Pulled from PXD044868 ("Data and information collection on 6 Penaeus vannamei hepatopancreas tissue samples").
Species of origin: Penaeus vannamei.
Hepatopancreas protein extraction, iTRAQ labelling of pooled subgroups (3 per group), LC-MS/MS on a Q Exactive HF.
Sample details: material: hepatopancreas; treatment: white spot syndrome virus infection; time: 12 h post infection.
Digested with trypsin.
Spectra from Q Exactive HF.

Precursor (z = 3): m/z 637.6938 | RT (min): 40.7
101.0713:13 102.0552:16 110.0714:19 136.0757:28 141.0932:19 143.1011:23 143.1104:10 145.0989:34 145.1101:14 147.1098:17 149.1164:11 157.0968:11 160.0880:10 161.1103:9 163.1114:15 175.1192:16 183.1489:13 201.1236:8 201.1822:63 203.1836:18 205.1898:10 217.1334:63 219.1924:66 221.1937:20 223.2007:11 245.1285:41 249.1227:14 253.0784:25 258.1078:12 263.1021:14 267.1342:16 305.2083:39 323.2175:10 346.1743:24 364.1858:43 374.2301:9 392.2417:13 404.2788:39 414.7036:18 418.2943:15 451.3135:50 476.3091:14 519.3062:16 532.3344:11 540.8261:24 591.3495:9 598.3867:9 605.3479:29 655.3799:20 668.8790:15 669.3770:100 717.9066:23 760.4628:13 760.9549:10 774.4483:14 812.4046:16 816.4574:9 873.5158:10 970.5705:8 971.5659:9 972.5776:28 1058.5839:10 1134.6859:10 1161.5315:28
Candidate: (+304.21)-VDK(+304.21)EEQPLPFT
Assignment confidence: secure
Precursor error: -0.8 ppm; Intensity explained: 28%; Cleavages seen: 9 of 10; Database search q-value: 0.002; Source protein: VWFA domain-containing protein (C7M84_014810, A0A3R7LXG5); Organism: Penaeus vannamei; Cleavage: one end was not made by the enzyme; Order not fixed by the main ion series: F10-T11
Interpreted peaks: 669.3770 is b6++, 364.1858 is y3+, 404.2788 is b1+, 605.3479 is b5++, 540.8261 is b4++, 346.1743 is y3-H2O+, 717.9066 is b7++, 102.0552 is y1-H2O+, 519.3062 is b2+, 267.1342 is y2+, 774.4483 is b8++, 249.1227 is y2-H2O+, 476.3091 is b3++, 101.0713 is imm. Q